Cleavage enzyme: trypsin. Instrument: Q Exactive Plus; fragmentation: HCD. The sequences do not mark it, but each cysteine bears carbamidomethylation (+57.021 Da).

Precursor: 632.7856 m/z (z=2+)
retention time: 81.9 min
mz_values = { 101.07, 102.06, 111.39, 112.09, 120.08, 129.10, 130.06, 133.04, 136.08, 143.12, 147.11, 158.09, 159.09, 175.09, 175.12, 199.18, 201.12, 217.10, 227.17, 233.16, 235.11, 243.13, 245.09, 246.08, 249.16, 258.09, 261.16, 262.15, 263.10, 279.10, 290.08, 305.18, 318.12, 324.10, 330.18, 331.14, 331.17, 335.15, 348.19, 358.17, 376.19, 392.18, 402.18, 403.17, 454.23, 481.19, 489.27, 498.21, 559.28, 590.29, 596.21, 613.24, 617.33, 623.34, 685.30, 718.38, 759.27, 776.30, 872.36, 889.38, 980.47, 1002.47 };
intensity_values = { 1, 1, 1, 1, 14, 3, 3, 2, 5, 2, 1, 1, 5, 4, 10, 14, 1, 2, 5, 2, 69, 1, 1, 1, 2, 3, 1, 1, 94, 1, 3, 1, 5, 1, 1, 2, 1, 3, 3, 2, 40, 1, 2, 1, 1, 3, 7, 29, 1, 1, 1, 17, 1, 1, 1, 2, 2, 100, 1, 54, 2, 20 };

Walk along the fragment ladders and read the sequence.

Precursor m/z 632.7856 at 2+ works out to 1263.557 Da neutral mass.

y fragments, read from the C-terminus, starting with one water and one proton (19.018):
y1 175.12: +156.10 = R
y2 335.15: +160.03 = C(+57.02)
y3 498.21: +163.06 = Y
y4 613.24: +115.03 = D
y5 776.30: +163.06 = Y
y6 889.38: +113.08 = L/I
y7 1002.47: +113.09 = L/I
From: last y ion; to: whole peptide (MH+); difference: 262.09 = possibly D + F, or M + M

The b series is read from the N-terminus and starts from a proton (1.007):
b2 263.10: +262.09 = possibly D + F, or M + M
b3 376.19: +113.09 = L/I
b4 489.27: +113.08 = L/I

These steps get as far as [262.09 Da]LLYDYCR, leaving the gaps open. Read L as L or I.

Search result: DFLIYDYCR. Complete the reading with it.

Gap 262.09 -> DF (262.095)
Calculated mass 1263.559 Da; observed 1263.557 Da.

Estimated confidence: very high, 99%
Labelled peaks: 776.30 -> y5, 263.10 -> b2, 235.11 -> a2, 889.38 -> y6, 376.19 -> b3, 498.21 -> y3, 1002.47 -> y7, 613.24 -> y4, 199.18 -> int. LI-28, 120.08 -> Imm-F, 175.12 -> y1, 489.27 -> b4, 227.17 -> int. LI, 136.08 -> Imm-Y, 318.12 -> y2-17, 481.19 -> y3-17, 348.19 -> a3, 335.15 -> y2, 759.27 -> y5-17, 133.04 -> Imm-C(cam), 233.16 -> int. FL-28, 358.17 -> b3-18, 261.16 -> int. FL, 112.09 -> Imm-R-17, 392.18 -> int. IYD, 245.09 -> b2-18, 324.10 -> int. YC, 596.21 -> y4-17, 158.09 -> y1-17, 279.10 -> int. YD, 872.36 -> y6-17